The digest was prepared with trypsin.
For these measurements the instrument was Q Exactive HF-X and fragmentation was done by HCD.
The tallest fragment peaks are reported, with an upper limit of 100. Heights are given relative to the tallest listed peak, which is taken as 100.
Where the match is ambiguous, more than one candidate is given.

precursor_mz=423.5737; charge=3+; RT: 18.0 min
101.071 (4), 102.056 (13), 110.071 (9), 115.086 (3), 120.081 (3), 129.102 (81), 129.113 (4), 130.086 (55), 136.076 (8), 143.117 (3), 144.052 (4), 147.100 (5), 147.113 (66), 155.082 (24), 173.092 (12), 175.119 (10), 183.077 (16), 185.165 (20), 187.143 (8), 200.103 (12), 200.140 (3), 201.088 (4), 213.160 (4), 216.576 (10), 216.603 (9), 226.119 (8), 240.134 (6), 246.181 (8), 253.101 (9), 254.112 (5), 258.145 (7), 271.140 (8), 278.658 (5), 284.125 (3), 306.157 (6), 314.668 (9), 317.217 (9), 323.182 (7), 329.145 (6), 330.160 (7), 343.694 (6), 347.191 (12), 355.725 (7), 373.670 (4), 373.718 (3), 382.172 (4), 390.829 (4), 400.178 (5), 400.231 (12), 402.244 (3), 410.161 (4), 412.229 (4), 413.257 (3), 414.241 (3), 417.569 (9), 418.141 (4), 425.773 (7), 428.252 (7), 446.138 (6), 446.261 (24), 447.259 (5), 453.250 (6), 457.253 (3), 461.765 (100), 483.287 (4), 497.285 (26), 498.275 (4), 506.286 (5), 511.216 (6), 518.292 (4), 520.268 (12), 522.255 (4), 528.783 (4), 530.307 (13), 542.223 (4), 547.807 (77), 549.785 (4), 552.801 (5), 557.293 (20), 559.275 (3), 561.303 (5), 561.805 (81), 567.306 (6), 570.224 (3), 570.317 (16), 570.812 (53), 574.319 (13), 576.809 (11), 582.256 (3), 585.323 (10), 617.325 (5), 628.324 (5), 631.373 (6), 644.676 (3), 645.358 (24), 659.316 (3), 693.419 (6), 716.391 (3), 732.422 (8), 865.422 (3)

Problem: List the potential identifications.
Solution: VLNRARPDAEK
Assignment confidence: 99%

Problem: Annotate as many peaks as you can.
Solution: Imm-E 102.056; y1-H2O 129.102; Imm-R 129.113; y1-NH3 130.086; y1 147.113; a2 185.165; b2 213.160; y2-H2O 258.145; int PDA 284.125; y3 347.191; b6++ 355.725; prec-H2O+++ 417.569; b8-NH3++ 453.250; b8++ 461.765; b9++ 497.285; y9-NH3++ 520.268; y9++ 528.783; b10-H2O++ 552.801; y5 559.275; b10++ 561.805; y10-NH3++ 576.809; y10++ 585.323; b6-NH3 693.419
Further peaks fit a co-eluting peptide: EAAQEAVK, charge 2, m/z 423.22; its peaks: b2 201.088; y2 246.181; y3 317.217; y4 446.261; y5 574.319; y6 645.358; y7 716.391